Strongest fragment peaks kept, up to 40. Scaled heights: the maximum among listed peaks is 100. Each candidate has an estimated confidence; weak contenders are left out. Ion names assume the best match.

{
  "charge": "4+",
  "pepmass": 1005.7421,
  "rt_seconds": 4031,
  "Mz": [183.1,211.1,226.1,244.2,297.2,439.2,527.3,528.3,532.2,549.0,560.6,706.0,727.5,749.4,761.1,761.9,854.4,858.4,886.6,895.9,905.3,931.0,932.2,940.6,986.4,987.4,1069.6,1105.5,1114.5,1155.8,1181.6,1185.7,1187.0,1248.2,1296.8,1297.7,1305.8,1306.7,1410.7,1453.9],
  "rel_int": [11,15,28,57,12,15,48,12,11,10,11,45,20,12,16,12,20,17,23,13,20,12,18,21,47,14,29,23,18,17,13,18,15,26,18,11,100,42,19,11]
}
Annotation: 226.1: b3-H2O or y2-H2O, 244.2: y2 or b3, 439.2: b8(2+), 527.3: y5, 528.3: y5 isotope, 560.6: b10(2+), 706.0: y14(2+), 727.5: y7, 749.4: b7, 854.4: b15(2+), 858.4: y8, 940.6: b17(2+), 986.4: y10, 987.4: y10 isotope, 1069.6: b19(2+), 1105.5: b20(2+), 1114.5: y11, 1155.8: b21(2+), 1185.7: y12, 1248.2: b23(2+), 1296.8: b24-H2O(2+), 1305.8: b24(2+), 1410.7: y14, 1453.9: b27(2+)
Possible sequences:
* AATRHVIQIESAEDWTAEEATNADPQAQGAMSLPSVPK | 99%
PTMs: none
Chemical formula: C171H271N49O61S
Theoretical neutral mass: 4018.9331 Da
Error: +1.5 ppm
Matched intensity: 72%
Bonds covered: 16 of 37
Precursor neutral mass: 4018.939 Da
Order taken from the database: A1-I7, I9-E10, S11-W15, T16-A17, N22-A23, P25-Q26, G29-A30, S32-L33, P34-K38

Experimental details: Organism(s): Mus musculus. The sample: strain: Swiss; material: brain synaptic membrane fraction; time: postnatal day 15; extract: co-immunoprecipitation, on-bead tryptic digest. The sample was digested using trypsin. Fragment spectra were generated by HCD and measured on Orbitrap Fusion. The fragment scans are low resolution (about ±0.5 m/z).